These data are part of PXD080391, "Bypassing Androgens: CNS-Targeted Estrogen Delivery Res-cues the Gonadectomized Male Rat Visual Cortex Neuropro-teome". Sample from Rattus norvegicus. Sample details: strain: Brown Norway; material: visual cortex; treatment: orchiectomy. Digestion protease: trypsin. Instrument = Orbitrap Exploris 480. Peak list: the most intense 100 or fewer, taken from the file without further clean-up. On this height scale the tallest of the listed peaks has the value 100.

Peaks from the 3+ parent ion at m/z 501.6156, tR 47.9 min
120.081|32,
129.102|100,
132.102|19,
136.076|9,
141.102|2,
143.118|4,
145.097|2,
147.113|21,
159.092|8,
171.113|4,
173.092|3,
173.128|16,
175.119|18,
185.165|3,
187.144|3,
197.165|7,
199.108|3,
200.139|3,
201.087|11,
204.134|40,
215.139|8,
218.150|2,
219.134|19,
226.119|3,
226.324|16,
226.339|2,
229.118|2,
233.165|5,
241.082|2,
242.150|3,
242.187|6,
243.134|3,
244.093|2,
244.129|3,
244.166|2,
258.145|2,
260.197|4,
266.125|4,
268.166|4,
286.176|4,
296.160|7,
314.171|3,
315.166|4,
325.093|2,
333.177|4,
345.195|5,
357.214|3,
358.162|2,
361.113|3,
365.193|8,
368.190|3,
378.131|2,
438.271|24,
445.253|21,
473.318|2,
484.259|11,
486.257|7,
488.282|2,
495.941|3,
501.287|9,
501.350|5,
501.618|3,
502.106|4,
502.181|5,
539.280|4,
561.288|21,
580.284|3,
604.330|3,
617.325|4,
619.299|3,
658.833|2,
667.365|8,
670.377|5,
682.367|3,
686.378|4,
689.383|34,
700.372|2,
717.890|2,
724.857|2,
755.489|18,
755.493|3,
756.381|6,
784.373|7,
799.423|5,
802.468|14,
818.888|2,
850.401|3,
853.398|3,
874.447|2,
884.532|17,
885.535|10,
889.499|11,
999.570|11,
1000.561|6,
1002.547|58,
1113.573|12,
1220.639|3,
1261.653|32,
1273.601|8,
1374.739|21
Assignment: KLFDDEPTIIRR (confidence 99%)
PTMs: none; Mass error: -0.2 ppm; Explained intensity: 18%; Bonds covered: 5 of 11; Taxon: Rattus norvegicus; Order taken from the database: F3-D5, P7-R11
Annotated peaks:
1261.65  y(10)
120.08  imm(F)
1374.74  y(11)
755.49  y(6)
175.12  y(1)
884.53  y(7)
885.54  y(7)+i
242.19  b(2)
501.62  precursor(3+)
244.13  b(4)-NH3(2+)
495.94  precursor-NH3(3+)